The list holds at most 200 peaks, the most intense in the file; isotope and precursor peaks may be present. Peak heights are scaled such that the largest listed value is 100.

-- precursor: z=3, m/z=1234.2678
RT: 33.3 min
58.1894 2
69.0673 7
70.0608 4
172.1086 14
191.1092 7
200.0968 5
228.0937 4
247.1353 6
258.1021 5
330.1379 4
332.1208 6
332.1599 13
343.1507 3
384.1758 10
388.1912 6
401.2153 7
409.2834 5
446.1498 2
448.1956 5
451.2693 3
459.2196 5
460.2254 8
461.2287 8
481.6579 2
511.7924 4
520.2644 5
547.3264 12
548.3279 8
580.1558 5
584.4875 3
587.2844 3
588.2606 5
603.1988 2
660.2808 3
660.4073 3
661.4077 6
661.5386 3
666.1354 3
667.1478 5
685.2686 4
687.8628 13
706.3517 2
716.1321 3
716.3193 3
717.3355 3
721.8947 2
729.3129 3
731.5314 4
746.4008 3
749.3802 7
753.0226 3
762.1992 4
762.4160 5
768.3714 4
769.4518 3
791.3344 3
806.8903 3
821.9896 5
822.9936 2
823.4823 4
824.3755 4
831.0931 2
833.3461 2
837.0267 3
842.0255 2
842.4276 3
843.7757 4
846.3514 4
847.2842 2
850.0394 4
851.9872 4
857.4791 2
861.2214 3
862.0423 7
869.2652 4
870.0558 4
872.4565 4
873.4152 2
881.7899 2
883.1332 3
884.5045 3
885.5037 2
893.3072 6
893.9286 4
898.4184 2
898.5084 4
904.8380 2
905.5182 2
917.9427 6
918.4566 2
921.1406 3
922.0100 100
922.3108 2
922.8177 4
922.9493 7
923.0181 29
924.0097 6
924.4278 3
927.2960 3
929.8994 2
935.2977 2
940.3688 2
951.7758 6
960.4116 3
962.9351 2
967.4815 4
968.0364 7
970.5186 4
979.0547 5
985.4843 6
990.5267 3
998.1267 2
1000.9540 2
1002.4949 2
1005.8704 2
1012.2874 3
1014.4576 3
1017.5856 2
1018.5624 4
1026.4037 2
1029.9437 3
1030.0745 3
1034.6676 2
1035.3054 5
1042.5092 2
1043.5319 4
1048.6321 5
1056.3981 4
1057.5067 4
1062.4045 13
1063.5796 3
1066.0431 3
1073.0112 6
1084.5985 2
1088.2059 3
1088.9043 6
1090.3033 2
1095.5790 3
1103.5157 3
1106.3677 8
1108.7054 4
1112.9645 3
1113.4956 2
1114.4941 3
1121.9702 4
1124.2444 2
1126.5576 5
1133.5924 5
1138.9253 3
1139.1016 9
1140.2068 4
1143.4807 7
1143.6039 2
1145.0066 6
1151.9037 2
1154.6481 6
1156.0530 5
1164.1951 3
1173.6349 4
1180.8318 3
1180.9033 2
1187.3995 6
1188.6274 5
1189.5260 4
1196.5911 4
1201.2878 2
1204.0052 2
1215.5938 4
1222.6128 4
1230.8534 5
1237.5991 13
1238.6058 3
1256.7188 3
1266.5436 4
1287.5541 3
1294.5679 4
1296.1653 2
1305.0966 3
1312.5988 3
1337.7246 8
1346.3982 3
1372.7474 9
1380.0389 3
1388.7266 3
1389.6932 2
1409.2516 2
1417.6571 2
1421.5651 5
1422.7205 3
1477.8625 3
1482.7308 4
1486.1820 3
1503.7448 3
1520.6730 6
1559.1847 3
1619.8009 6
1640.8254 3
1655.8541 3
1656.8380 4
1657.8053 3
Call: [Gln->pyro-Glu]-QYLAQEGVIDQISNIIVGADSDPFSSFYLPGFVK
Estimated probability: 0.60
Neutral mass: 3699.782 Da
Fragment annotation:
- 388.19: b3
- 459.22: b4
- 547.33: y5
- 548.33: y5 M+1
- 587.28: b5
- 660.41: y6
- 716.32: b6
- 823.48: y7
- 967.48: b9-H2O
- 985.48: b9
- 1388.73: y12
- 1503.74: y13
- 1655.85: b15

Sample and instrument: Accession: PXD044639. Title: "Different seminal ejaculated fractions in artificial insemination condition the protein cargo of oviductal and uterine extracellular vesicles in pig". Sample species: Sus scrofa domesticus. Experimental condition: strain: Large White x Landrace crossbred sows; time: day 6 after onset of estrus or insemination; method: Agilent 6550 Q-TOF, reversed-phase C18, positive ESI, auto MS/MS. For digestion, trypsin was used. Frag. method: CID.